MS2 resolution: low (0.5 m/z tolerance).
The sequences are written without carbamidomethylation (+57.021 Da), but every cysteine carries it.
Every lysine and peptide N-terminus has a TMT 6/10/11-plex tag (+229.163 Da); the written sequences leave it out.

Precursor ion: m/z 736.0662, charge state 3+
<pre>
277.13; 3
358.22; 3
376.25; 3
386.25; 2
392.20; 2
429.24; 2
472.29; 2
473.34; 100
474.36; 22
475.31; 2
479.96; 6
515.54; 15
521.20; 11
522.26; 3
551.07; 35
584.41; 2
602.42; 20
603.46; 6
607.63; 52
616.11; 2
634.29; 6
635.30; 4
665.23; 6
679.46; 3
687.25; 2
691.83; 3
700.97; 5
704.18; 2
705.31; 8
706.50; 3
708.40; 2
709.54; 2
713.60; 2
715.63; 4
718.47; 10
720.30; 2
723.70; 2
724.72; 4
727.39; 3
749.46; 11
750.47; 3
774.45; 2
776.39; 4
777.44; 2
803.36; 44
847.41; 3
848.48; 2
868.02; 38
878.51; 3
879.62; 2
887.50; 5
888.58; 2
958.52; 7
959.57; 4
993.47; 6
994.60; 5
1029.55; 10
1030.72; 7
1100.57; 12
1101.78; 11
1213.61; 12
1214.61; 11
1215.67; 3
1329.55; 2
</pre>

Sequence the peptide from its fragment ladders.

Neutral precursor mass: 2205.177 Da, from m/z 736.0662 at charge 3+.

Starting from water plus a proton (19.018), the y series reads from the C-terminus:
y1 376.25: +357.23 = K(+229.16)
y2 473.34: +97.09 = P
y3 602.42: +129.08 = E
y4 749.46: +147.04 = F
y5 878.51: +129.05 = E
y6 993.47: +114.96 = D
MH+ minus the last y ion: 1212.71 = an unread stretch

b series from the N-terminal end, starting value H+ (1.007):
b ion 386.25: +385.24 = possibly R, or G + V, after taking off the terminal +229.16
b ion 774.45: +388.20 = an unread stretch
b ion 887.50: +113.05 = L/I
b ion 958.52: +71.02 = A
b ion 1029.55: +71.03 = A
b ion 1100.57: +71.02 = A
b ion 1213.61: +113.04 = L/I

What the steps support is <385.24><388.20>LAAALDEFEPK; they leave the rest open. L is written for L/I.

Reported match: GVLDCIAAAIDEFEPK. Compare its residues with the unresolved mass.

(tmt)-GV accounts for the 385.24 gap (calc. 385.253).
LDC(cam) accounts for the 388.20 gap (calc. 388.142).
The peptide's calculated mass is 2205.176 Da.

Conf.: high, 99%
Peak identities: 376.25 -> y1+; 386.25 -> b2+; 473.34 -> y2+; 474.36 -> y2+ isotope; 515.54 -> b8++; 551.07 -> b9++; 584.41 -> y3-H2O+; 602.42 -> y3+; 603.46 -> y3+ isotope; 607.63 -> b10++; 749.46 -> y4+; 750.47 -> y4+ isotope; 774.45 -> b5+; 803.36 -> b13++; 878.51 -> y5+; 879.62 -> y5+ isotope; 887.50 -> b6+; 888.58 -> b6+ isotope; 958.52 -> b7+; 959.57 -> b7+ isotope; 993.47 -> y6+; 1029.55 -> b8+; 1030.72 -> b8+ isotope; 1100.57 -> b9+; 1213.61 -> b10+; 1214.61 -> b10+ isotope